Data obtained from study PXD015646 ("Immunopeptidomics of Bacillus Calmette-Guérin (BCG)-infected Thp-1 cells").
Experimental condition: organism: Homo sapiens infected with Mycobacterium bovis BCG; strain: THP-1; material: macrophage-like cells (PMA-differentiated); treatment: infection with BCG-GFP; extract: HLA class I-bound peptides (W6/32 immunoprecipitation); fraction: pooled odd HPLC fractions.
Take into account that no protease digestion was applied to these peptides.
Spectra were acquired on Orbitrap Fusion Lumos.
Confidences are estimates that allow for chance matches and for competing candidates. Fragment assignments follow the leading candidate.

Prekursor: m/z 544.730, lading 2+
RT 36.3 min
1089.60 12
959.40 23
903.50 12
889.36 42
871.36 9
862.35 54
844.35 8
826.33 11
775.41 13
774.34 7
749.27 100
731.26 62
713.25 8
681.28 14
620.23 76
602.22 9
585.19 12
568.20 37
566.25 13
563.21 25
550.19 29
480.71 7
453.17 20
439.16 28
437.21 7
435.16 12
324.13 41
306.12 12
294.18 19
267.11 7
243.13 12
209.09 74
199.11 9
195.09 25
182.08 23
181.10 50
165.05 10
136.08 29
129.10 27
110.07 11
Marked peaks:
y1 +Y 182.08
y4 +HED 563.21
y5 +G 620.23
y6 +E 749.27
y7 +I 862.35
y8 +P 959.40
y5-H2O 602.22
y6-H2O 731.26
y7-H2O 844.35
b2-H2O 209.09
b7-H2O 774.34
b8-H2O 889.36
a2 199.11
int. GH 195.09
int. IE 243.13
int. HE 267.11
int. EGH-H2O 306.12
int. EGH 324.13
int. IEGH 437.21
int. GHED 439.16
int. EGHE 453.17
immonium H 110.07
immonium Y 136.08
Possible sequences: {"EPIEGHEDY": "very high"}
Chemical formula: C47H65N11O19; Theoretical neutral mass: 1087.4458 Da; Matched intensity: 71%; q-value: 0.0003; From protein: Ubiquitin domain-containing protein UBFD1 (UBFD1, O14562); Residues the ladder does not order: H6-D8